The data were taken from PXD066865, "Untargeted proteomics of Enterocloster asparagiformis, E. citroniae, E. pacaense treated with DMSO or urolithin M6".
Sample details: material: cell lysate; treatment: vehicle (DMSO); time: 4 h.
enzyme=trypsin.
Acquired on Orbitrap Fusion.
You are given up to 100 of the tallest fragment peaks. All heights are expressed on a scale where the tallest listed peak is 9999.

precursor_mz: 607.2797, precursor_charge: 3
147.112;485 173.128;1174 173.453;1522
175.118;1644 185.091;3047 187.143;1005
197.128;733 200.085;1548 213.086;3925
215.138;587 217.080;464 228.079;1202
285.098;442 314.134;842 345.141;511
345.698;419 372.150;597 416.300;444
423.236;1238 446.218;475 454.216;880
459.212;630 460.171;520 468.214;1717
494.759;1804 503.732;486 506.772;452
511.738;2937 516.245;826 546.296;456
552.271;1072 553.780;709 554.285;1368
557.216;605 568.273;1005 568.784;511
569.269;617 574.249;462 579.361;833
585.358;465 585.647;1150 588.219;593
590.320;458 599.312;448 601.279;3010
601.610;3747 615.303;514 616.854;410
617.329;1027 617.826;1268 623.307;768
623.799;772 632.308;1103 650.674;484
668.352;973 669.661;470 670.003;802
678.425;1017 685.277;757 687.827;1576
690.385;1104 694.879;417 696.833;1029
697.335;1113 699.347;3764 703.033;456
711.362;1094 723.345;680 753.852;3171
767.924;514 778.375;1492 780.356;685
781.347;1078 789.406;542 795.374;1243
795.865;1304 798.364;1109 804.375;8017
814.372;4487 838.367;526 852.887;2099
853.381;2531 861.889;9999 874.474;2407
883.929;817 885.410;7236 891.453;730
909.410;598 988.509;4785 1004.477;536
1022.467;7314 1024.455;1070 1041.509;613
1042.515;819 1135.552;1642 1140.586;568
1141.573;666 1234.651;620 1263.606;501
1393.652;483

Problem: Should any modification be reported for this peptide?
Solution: No modifications to list.

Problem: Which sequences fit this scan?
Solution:
- PDTNEQLHADFEFTR	99%

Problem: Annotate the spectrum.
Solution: 861.889 [y14^2+]; 804.375 [y13^2+]; 1022.467 [y8]; 885.410 [y7]; 814.372 [y6]; 213.086 [b2]; 699.347 [y5]; 601.610 [precursor-H2O^3+ isotope]; 753.852 [y12^2+]; 185.091 [a2]; 601.279 [precursor-H2O^3+]; 511.738 [y8^2+]; 853.381 [y14-NH3^2+]; 852.887 [y14-H2O^2+]; 468.214 [b8^2+]; 175.118 [y1]; 1135.552 [y9]; 687.827 [y11-H2O^2+]; 795.865 [y13-NH3^2+]; 795.374 [y13-H2O^2+]; 423.236 [y3]; 697.335 [y11^2+ isotope]; 798.364 [b7]; 632.308 [y10^2+]; 696.833 [y11^2+]; 314.134 [b3]; 623.799 [y10-NH3^2+]; 623.307 [y10-H2O^2+]; 685.277 [b6]; 780.356 [b7-H2O]; 459.212 [b8-H2O^2+]; 557.216 [b5]; 372.150 [internal NEQ]; 345.141 [internal TNE]; 1263.606 [y10]; 503.732 [b9^2+]; 217.080 [internal DT]